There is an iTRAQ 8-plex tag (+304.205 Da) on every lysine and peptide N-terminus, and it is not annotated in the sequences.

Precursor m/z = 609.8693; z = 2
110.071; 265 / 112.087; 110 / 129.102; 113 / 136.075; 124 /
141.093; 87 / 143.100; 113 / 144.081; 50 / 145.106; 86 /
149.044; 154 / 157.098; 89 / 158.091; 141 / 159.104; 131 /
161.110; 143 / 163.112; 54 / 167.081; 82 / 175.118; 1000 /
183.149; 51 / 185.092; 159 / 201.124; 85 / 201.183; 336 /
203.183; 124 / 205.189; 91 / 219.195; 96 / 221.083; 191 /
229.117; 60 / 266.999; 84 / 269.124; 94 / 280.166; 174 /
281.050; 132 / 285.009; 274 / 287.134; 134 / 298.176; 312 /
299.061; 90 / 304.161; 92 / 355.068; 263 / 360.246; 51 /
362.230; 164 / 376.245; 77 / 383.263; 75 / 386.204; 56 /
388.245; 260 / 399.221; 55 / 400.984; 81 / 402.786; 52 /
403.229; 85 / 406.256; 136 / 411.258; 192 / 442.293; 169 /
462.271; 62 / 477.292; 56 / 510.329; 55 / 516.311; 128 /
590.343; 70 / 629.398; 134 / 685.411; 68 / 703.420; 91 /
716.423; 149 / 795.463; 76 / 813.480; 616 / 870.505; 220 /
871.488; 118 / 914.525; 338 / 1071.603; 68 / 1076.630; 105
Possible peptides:
- TPSLLVER | 0.99
PTMs: only the fixed ones | Mass error: -3.8 ppm | Intensity explained: 41% | From protein: PRA1 family protein (PHATRDRAFT_46321, B7G0T9) | Residues: 87-94 | Organism: Phaeodactylum tricornutum | Order not shown by the fragments: none
Matched peaks:
110.071; 265 ? / 112.087; 110 imm R-NH3 / 129.102; 113 ? / 136.075; 124 ? /
141.093; 87 ? / 143.100; 113 ? / 144.081; 50 ? / 145.106; 86 ? /
149.044; 154 ? / 157.098; 89 ? / 158.091; 141 y1-NH3 / 159.104; 131 ? /
161.110; 143 ? / 163.112; 54 ? / 167.081; 82 ? / 175.118; 1000 y1 /
183.149; 51 ? / 185.092; 159 ? / 201.124; 85 ? / 201.183; 336 ? /
203.183; 124 ? / 205.189; 91 ? / 219.195; 96 ? / 221.083; 191 ? /
229.117; 60 ? / 266.999; 84 ? / 269.124; 94 ? / 280.166; 174 int. PSL-H2O /
281.050; 132 ? / 285.009; 274 ? / 287.134; 134 y2-NH3 / 298.176; 312 int. PSL /
299.061; 90 ? / 304.161; 92 y2 / 355.068; 263 ? / 360.246; 51 ? /
362.230; 164 ? / 376.245; 77 ? / 383.263; 75 ? / 386.204; 56 y3-NH3 /
388.245; 260 ? / 399.221; 55 ? / 400.984; 81 ? / 402.786; 52 ? /
403.229; 85 y3 / 406.256; 136 b1 / 411.258; 192 int. PSLL / 442.293; 169 ? /
462.271; 62 ? / 477.292; 56 ? / 510.329; 55 int. PSLLV / 516.311; 128 y4 /
590.343; 70 b3 / 629.398; 134 y5 / 685.411; 68 b4-H2O / 703.420; 91 b4 /
716.423; 149 y6 / 795.463; 76 y7-H2O / 813.480; 616 y7 / 870.505; 220 ? /
871.488; 118 ? / 914.525; 338 ? / 1071.603; 68 ? / 1076.630; 105 ?

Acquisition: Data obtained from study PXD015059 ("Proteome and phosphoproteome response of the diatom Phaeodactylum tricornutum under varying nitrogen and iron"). The sample material stems from Phaeodactylum tricornutum. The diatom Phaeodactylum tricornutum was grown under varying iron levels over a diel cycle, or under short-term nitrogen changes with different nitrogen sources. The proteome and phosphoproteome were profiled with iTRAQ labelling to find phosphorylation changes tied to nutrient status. The sample: material: cells. Enzymatic digestion was performed using trypsin. MS/MS acquired on LTQ Orbitrap Velos.